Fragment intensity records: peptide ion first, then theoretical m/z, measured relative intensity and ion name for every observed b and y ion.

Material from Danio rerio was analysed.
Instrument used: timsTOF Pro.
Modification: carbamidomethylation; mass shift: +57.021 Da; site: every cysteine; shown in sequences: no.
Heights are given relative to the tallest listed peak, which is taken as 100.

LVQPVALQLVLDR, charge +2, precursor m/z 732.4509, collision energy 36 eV
```
(213.160, 3) b2
(290.146, 4) y2
(341.218, 24) b3
(403.230, 9) y3
(438.271, 2) b4
(502.298, 11) y4
(537.340, 2) b5
(608.377, 5) b6
(615.382, 15) y5
(721.461, 4) b7
(743.441, 25) y6
(849.519, 1) b8
(856.525, 21) y7
(927.562, 30) y8
(962.603, 1) b9
(1026.631, 12) y9
(1061.672, 1) b10
(1123.683, 100) y10
(1251.742, 7) y11
(1350.810, 1) y12
```

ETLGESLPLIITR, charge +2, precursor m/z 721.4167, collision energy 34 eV
```
(276.167, 23) y2
(344.182, 12) b3
(389.251, 32) y3
(401.203, 29) b4
(502.335, 17) y4
(530.246, 22) b5
(615.419, 5) y5
(617.278, 12) b6
(712.472, 100) y6
(730.362, 35) b7
(825.556, 34) y7
(912.588, 33) y8
(1041.630, 27) y9
(1098.652, 22) y10
(1211.736, 5) y11
```

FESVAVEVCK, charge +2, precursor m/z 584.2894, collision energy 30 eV
```
(277.118, 87) b2
(307.143, 19) y2
(364.150, 36) b3
(406.212, 50) y3
(534.256, 31) b5
(535.254, 81) y4
(634.323, 17) y5
(705.360, 64) y6
(804.428, 13) y7
(891.460, 100) y8
(1020.503, 16) y9
```

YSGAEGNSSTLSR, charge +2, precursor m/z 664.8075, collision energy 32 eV
```
(251.103, 27) b2
(262.151, 50) y2
(308.124, 100) b3
(375.235, 71) y3
(379.161, 76) b4
(476.283, 69) y4
(508.204, 67) b5
(563.315, 61) y5
(565.225, 10) b6
(650.347, 86) y6
(679.268, 40) b7
(764.390, 54) y7
(821.411, 93) y8
(950.454, 55) y9
(954.380, 36) b10
(1021.491, 26) y10
(1067.464, 10) b11
(1078.512, 44) y11
(1165.544, 25) y12
```

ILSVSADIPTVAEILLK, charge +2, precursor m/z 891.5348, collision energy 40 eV
```
(227.175, 78) b2
(314.207, 49) b3
(373.281, 50) y3
(413.276, 61) b4
(486.365, 38) y4
(500.308, 57) b5
(571.345, 12) b6
(615.408, 54) y5
(686.372, 90) b7
(686.445, 14) y6
(785.513, 15) y7
(799.456, 100) b8
(886.561, 50) y8
(983.614, 67) y9
(997.556, 40) b10
(1096.698, 25) y10
(1211.725, 12) y11
(1282.762, 25) y12
(1369.794, 38) y13
```